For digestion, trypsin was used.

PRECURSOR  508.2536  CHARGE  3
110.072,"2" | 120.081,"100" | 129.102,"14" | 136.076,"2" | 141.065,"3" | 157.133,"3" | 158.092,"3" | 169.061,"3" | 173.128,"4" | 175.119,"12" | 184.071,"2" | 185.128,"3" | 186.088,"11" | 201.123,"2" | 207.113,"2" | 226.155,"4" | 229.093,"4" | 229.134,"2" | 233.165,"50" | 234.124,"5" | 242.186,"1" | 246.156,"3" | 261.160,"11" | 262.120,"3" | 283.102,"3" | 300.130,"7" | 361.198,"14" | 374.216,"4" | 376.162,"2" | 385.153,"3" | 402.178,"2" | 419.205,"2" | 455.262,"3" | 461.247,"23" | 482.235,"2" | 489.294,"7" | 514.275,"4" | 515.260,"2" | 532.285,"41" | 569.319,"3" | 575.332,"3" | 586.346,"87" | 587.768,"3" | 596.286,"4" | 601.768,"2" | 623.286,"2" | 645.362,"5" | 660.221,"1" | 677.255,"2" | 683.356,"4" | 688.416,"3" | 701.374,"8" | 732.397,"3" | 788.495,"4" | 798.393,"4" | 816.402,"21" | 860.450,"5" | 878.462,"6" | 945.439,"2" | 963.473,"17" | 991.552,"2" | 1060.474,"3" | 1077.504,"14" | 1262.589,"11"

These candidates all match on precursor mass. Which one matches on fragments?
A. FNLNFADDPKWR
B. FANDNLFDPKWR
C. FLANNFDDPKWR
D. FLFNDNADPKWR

Best fit: C

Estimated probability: 0.99
Assignments:
  120.081 imm. F
  157.133 int. LA-CO
  158.092 y1-NH3
  175.119 y1
  185.128 int. LA
  186.088 int. AN
  226.155 int. PK
  229.093 int. NN
  233.165 a2
  234.124 int. NF-CO
  261.160 b2
  262.120 int. NF
  300.130 int. ANN
  361.198 y2
  376.162 int. NNF
  482.235 y7++
  489.294 y3
  569.319 y4-NH3
  586.346 y4
  587.768 y9-NH3++
  596.286 y9++
  623.286 y10-NH3++
  683.356 y5-H2O
  701.374 y5
  798.393 y6-H2O
  816.402 y6
  963.473 y7
  1060.474 y8-NH3
  1077.504 y8
  1262.589 y10